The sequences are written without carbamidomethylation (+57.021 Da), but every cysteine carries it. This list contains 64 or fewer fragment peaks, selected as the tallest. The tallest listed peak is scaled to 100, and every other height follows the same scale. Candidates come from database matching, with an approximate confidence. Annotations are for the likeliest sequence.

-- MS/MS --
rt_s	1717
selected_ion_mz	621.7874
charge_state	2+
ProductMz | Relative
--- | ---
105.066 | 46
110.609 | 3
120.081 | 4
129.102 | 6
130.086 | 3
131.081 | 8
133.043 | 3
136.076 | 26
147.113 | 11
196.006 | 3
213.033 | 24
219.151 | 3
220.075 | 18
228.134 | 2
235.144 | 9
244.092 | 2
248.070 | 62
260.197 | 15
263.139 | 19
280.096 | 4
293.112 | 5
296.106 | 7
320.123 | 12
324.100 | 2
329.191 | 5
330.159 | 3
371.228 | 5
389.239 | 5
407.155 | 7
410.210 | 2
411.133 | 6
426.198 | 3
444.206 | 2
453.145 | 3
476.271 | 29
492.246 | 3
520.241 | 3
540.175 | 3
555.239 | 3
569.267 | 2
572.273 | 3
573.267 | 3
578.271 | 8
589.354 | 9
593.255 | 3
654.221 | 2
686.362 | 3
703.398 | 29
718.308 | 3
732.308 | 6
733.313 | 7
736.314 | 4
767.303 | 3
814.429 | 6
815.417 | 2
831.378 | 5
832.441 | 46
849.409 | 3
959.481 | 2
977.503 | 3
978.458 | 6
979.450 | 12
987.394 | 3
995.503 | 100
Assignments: 147.11 is y1 +K; 260.20 is y2 +L; 389.24 is y3 +E; 476.27 is y4 +S; 589.35 is y5 +I; 703.40 is y6 +N; 832.44 is y7 +E; 995.50 is y8 +Y; 578.27 is y9++ +C; 248.07 is b2 +SC; 411.13 is b3 +Y; 540.18 is b4 +E; 654.22 is b5 +N; 767.30 is b6 +I; 129.10 is y1-H2O; 130.09 is y1-NH3; 371.23 is y3-H2O; 814.43 is y7-H2O; 815.42 is y7-NH3; 569.27 is y9-H2O++; 220.08 is a2; 228.13 is int(NI); 244.09 is int(EN); 293.11 is int(YE); 296.11 is int(CY-CO); 324.10 is int(CY); 407.16 is int(YEN); 444.21 is int(ENIS); 453.15 is int(CYE); 520.24 is int(YENI); 133.04 is immonium C(cam); 136.08 is immonium Y
Proposed peptides:
  SCYENISELK (confident)
Molecular formula: C52H83N13O20S; Calculated mass: 1241.5598 Da; Precursor mass error: +0.4 ppm; Observed mass: 1241.560 Da; Cleavage: one end was not made by the enzyme; Residues the ladder does not order: none

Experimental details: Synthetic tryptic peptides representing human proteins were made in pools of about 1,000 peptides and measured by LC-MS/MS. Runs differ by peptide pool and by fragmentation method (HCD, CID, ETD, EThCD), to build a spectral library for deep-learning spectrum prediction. The sample: run type: standard; material: synthetic tryptic peptide pool. The fragmentation method was HCD, and the measurements were made on Orbitrap Fusion ETD. Origin: chemical peptide synthesis.